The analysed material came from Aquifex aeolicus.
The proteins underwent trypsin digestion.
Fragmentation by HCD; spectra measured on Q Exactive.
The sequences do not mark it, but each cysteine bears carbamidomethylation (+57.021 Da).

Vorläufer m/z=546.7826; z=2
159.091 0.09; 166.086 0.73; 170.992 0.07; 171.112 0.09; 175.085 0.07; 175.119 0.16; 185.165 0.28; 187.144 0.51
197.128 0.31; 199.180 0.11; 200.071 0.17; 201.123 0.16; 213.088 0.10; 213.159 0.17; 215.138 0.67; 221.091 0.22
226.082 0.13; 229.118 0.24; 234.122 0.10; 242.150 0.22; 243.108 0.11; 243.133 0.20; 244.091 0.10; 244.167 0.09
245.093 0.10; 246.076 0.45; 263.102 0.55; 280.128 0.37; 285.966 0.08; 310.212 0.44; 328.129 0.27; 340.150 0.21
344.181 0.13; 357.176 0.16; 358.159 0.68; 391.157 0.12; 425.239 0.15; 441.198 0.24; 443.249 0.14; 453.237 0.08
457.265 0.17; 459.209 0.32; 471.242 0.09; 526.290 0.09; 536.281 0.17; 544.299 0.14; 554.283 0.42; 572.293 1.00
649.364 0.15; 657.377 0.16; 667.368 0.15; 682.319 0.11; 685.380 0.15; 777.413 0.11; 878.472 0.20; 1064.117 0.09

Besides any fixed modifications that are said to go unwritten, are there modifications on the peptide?
No modification to report.

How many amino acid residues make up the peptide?
9 amino acid residues.

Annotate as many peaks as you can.
y(1) +F 166.086, y(2) +N 280.128, b(2) +IT 215.138, b(4) +LE 457.265, b(5) +D 572.293, b(6) +L 685.380, y(2)-NH3 263.102, y(3)-NH3 391.157, b(2)-H2O 197.128, b(3)-H2O 310.212, b(5)-H2O 554.283, b(6)-H2O 667.368, a(2) 187.144, a(5) 544.299, a(6) 657.377, DL-CO internal 201.123, DL internal 229.118, LQ internal 242.150, QN internal 243.108, LE internal 243.133, LED-H2O internal 340.150, TLE internal 344.181, DLQ internal 357.176, LED internal 358.159, TLED internal 459.209, LEDL internal 471.242

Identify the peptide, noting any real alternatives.
  ITLEDLQNF | very high, 99%

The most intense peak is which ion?
The peak at m/z 572.293 is b(5): the first 5 residues (ITLED), charge 1+.

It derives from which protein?
1-(5-phosphoribosyl)-5-[(5-phosphoribosylamino)methylideneamino] imidazole-4-carboxamide isomerase (hisA, O67328), residues 230 to 238.

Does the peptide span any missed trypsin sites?
None present.